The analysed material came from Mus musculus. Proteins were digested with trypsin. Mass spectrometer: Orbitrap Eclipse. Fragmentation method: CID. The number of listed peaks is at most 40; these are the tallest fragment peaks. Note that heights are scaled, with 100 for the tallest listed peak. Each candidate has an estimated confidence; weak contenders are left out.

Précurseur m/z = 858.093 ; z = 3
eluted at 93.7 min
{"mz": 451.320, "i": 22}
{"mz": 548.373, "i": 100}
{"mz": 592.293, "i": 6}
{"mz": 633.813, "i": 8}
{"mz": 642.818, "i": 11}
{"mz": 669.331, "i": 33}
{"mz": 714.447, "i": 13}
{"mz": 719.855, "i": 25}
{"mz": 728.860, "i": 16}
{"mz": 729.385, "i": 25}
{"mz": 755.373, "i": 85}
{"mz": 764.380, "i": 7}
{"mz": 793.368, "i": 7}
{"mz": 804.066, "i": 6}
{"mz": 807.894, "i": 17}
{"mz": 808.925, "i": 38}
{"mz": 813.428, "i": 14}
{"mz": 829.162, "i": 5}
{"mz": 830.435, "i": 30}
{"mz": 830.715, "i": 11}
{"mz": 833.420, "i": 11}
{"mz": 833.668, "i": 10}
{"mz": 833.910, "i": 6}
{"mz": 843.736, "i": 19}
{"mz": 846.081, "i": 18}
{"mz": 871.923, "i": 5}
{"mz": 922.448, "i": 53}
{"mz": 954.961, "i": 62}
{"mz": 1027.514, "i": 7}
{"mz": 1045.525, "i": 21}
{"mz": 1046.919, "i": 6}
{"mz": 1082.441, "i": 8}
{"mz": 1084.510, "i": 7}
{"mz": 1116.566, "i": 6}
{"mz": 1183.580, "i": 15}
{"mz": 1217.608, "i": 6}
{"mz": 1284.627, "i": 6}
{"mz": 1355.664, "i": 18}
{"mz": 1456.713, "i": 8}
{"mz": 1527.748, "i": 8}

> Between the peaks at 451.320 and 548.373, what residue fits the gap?
Peak-to-peak difference 97.053; matches proline (P), residue mass 97.053.

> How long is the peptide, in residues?
Its length is 18 residues.

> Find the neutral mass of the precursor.
Take the m/z, subtract 1.00728, multiply what remains by 3, and you get 2571.257 Da.

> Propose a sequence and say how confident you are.
[+304.2071]-SDGVYEEVTATASQTT[+79.9663]PK[+304.2071]
Confidence in the match: very strong, 98%
Runners-up: nothing close

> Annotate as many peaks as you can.
- y1, 451.320
- y2, 548.373
- y3, 729.385
- y4, 830.435
- y6-H2O, 1027.514
- y6, 1045.525
- b7, 1084.510
- y7, 1116.566
- b8, 1183.580
- y8, 1217.608
- b9, 1284.627
- b10, 1355.664
- b11, 1456.713
- b12, 1527.748